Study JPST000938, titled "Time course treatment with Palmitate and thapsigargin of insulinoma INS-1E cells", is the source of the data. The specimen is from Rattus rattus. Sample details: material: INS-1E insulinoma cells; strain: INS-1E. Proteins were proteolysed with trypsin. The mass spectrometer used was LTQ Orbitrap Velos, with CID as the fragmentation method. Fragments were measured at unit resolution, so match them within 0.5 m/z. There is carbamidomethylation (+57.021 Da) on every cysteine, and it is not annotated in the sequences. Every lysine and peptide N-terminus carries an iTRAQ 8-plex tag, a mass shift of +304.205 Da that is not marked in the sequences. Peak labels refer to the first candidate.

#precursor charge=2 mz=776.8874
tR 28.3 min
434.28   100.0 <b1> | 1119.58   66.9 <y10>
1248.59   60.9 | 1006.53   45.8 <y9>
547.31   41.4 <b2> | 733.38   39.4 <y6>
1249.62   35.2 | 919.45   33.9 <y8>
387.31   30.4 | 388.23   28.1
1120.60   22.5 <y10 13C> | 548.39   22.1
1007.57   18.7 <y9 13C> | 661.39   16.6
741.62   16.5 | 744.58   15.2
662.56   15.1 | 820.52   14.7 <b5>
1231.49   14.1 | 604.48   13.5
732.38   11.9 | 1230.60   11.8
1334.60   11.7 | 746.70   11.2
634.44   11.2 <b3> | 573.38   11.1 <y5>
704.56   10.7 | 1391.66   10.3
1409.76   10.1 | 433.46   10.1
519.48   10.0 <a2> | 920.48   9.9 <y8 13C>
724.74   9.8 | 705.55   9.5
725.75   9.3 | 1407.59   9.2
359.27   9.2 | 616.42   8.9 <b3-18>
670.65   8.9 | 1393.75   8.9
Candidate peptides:
* ELSGECGLNNR, 99%
PTMs: only the fixed ones; Calculated monoisotopic mass: 1551.7618 Da; Error: -1.0 ppm; Intensity explained: 51%; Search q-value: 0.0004